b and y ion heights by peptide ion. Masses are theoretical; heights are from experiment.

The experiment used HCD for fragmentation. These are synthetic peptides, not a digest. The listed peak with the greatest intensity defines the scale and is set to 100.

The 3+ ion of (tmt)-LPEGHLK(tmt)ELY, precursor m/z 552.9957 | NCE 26
182.0812	7	y1
295.1652	4	y2
343.2543	18	b1
382.2186	100	b5++
438.7607	32	b6++
516.3080	14	y6++
544.8187	82	y7++
569.3496	64	b3
617.3896	29	b7++
626.3711	57	b4
657.8664	21	y9++
681.9109	18	b8++
738.4529	7	b9++
763.4300	18	b5
781.4657	75	y4
894.5498	61	y5

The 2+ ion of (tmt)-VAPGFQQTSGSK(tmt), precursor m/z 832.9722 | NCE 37
329.2386	100	b1
376.2757	21	y1
400.2757	96	b2
463.3078	11	y2
497.3285	3	b3
520.3292	23	y3
554.3500	9	b4
607.3613	32	y4
633.3380	17	y10++
668.8566	8	y11++
701.4184	9	b5
708.4089	34	y5
829.4769	9	b6
836.4675	22	y6
957.5355	6	b7
964.5261	14	y7
1058.5833	4	b8
1111.5945	9	y8
1145.6152	2	b9
1168.6160	12	y9
1202.6367	2	b10
1265.6687	64	y10
1289.6687	2	b11
1336.7058	26	y11

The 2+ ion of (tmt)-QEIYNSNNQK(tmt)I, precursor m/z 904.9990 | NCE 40
358.2288	49	b1
487.2714	100	b2
489.3598	18	y2
600.3555	51	b3
617.4184	10	y3
731.4613	10	y4
763.4188	23	b4
839.4517	8	b10++
845.5042	6	y5
877.4617	19	b5
932.5363	11	y6
964.4937	6	b6
1046.5792	8	y7
1078.5366	8	b7
1192.5796	11	b8
1209.6425	11	y8
1320.6382	4	b9
1322.7266	4	y9

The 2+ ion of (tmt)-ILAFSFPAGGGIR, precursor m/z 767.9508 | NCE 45
175.1190	72	y1
288.2030	5	y2
343.2543	100	b1
456.3383	50	b2
527.3754	44	b3
627.3573	23	y7
674.4438	19	b4
761.4759	24	b5
861.4577	15	y9
908.5443	8	b6
1008.5261	16	y10
1079.5632	17	y11
1192.6473	27	y12

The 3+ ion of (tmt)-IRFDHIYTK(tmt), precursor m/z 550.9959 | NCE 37
250.1813	3	b2++
323.7155	1	b3++
343.2543	1	b1
376.2757	12	y1
381.2290	100	b4++
449.7585	18	b5++
477.3234	20	y2
506.3005	7	b6++
587.8322	4	b7++
638.3560	1	b8++
640.3867	37	y3
753.4708	8	y4
761.4507	8	b4
890.5297	15	y5
898.5096	6	b5
1011.5937	1	b6

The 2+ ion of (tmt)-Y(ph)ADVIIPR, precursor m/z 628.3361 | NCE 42
175.1190	46	y1
272.1717	100	y2
385.2558	27	y3
473.1999	15	b1
498.3398	12	y4
544.2370	7	b2
597.4083	54	y5
659.2639	98	b3
712.4352	4	y6
758.3323	64	b4
783.4723	6	y7
871.4164	33	b5
984.5005	5	b6

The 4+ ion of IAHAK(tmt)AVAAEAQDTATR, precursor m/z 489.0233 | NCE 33
175.1190	15	y1
276.1666	10	y2
322.1874	10	b3
346.1721	6	y6++
347.2037	31	y3
375.7448	22	b5++
411.2634	39	b6++
448.2514	56	y4
460.7976	64	b7++
496.3161	63	b8++
531.8347	73	b9++
563.2784	100	y5
596.3560	79	b10++
631.8746	34	b11++
691.3369	21	y6
695.9039	9	b12++
762.3741	11	y7

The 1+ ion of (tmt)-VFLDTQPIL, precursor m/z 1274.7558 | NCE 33
245.1860	3	y2
329.2386	44	b1
342.2387	10	y3
470.2973	1	y4
476.3070	47	b2
589.3911	29	b3
704.4180	100	b4
805.4657	39	b5
933.5243	68	b6
1030.5770	7	b7
1143.6611	7	b8